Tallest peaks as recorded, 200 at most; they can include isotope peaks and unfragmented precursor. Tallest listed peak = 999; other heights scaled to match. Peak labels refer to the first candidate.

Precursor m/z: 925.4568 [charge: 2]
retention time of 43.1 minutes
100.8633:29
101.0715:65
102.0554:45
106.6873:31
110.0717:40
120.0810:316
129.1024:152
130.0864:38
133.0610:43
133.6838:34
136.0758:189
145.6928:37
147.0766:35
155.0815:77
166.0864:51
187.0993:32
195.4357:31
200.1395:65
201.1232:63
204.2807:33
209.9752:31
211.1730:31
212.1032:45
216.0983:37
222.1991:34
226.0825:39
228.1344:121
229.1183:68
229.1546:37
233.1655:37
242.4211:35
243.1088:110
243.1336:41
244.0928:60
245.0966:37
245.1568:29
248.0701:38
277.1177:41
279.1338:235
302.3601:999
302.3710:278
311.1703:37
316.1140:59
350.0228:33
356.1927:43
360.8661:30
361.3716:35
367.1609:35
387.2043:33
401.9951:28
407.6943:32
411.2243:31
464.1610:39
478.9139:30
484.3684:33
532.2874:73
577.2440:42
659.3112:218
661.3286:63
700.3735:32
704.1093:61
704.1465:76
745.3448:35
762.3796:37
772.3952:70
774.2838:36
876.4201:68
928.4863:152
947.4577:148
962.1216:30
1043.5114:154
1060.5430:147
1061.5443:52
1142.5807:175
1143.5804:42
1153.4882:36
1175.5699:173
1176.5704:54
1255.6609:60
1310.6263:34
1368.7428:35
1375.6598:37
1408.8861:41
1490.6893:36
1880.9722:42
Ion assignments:
| m/z | ion |
|---|---|
| 659.3112 | y6 |
| 772.3952 | y7 |
| 928.4863 | y9 |
| 1043.5114 | y10 |
| 1142.5807 | y11 |
| 1255.6609 | y12 |
| 1368.7428 | y13 |
| 248.0701 | b2 |
| 464.1610 | b4-H2O |
| 577.2440 | b5-H2O |
| 102.0554 | immonium E |
| 120.0810 | immonium F |
| 1143.5804 | y11 isotope |
Ranked matches:
  SC(cam)SFLIVDGVLPSNEGR, probability 0.98
Modified residues: carbamidomethylation on C2
Chemical formula: C79H128N22O27S
Calculated monoisotopic mass: 1848.9040 Da
Precursor mass error: -2.7 ppm
Intensity explained: 21%
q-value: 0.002
Source protein: Alanine--tRNA ligase (alaS, Q5ZUJ9)
Location: 279-295
Measured neutral mass: 1848.899 Da
Stretches of unproven order: S1-C2, S3-F4, G9-V10, P12-R17
Probable second peptide in the scan: RDFIETNALDAENIDI (2+, m/z 924.95): b4 532.2874, b5 661.3286, b6 762.3796, b7 876.4201, b8 947.4577, b9 1060.5430, b10 1175.5699

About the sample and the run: The sample was taken from Legionella pneumophila. Digestion of the proteins employed trypsin. The instrument in this experiment was Q Exactive; ions were fragmented by HCD.